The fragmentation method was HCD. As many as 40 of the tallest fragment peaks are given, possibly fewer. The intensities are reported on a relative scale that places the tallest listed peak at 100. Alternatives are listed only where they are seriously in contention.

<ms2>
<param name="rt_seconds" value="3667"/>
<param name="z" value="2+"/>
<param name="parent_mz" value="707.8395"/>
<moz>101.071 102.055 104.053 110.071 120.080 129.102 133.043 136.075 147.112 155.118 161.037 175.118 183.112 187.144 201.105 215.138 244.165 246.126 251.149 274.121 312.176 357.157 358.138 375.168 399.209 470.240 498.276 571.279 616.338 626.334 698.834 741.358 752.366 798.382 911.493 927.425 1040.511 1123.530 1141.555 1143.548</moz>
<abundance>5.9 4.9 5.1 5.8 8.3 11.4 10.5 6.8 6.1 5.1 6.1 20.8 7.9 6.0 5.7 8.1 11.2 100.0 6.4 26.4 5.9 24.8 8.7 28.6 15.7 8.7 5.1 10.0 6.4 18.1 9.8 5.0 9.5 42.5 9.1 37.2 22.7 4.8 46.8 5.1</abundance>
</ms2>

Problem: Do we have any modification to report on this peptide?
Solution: Yes, it has carbamidomethylation on C1.

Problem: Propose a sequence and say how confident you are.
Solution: C[+57.0215]ITLEGDQVSHR (prob. 99%)

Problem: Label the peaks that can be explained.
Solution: 175.118 [y1], 312.176 [y2], 399.209 [y3], 498.276 [y4], 626.334 [y5], 741.358 [y6], 798.382 [y7], 927.425 [y8], 1040.511 [y9], 1141.555 [y10], 571.279 [y10²⁺], 274.121 [b2], 375.168 [b3], 357.157 [b3-H2O], 470.240 [b4-H2O], 133.043 [a1], 246.126 [a2], 698.834 [prec-H2O²⁺], 187.144 [int. IT-CO], 215.138 [int. IT], 101.071 [immonium Q], 102.055 [immonium E], 110.071 [immonium H]

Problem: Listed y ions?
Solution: y1, y2, y3, y4, y5, y6, y7, y8, y9 and y10.

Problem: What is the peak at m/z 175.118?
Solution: Peak m/z 175.118 -> y1: the last residue (R), charge 1+.